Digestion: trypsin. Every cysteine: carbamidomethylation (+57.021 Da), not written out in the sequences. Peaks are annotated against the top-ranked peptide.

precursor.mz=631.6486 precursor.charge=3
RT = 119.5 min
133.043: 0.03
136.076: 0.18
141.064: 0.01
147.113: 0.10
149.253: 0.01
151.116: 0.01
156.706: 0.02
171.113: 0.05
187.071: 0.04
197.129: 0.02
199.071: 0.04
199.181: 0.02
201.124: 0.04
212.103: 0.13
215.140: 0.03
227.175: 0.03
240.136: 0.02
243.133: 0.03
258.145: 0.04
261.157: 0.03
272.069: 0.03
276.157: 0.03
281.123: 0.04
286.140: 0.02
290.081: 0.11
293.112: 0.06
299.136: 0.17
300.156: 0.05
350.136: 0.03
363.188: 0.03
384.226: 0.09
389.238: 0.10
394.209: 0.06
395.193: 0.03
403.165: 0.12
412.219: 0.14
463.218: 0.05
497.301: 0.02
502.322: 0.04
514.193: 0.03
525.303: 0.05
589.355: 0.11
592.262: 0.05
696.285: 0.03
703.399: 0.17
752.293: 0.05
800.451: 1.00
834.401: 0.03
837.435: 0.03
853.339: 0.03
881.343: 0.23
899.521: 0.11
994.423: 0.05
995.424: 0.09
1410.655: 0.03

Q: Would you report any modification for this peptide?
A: No, none to report.

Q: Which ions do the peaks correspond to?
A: 133.043: imm(C(cam)), 136.076: imm(Y), 147.113: y1, 171.113: b2, 187.071: int GE, 197.129: int VP, 199.181: int LL-CO, 201.124: int SL, 212.103: int PN, 215.140: int EI-CO, 227.175: int LL, 243.133: int EI, 258.145: y2-H2O, 272.069: int EC-H2O, 276.157: y2, 281.123: int PNS-H2O, 290.081: int EC, 293.112: int EY, 299.136: int PNS, 300.156: b3, 350.136: int GEY, 389.238: y3, 403.165: int CEI, 412.219: int PNSL, 463.218: b4, 502.322: y4, 525.303: int PNSLL, 589.355: y5, 592.262: b5, 703.399: y6, 752.293: b6, 800.451: y7, 853.339: a7, 881.343: b7, 899.521: y8, 994.423: b8

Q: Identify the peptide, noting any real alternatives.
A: LGEYECEIVPNSLLEK (0.99)

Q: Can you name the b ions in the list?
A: b2, b3, b4, b5, b6, b7 and b8.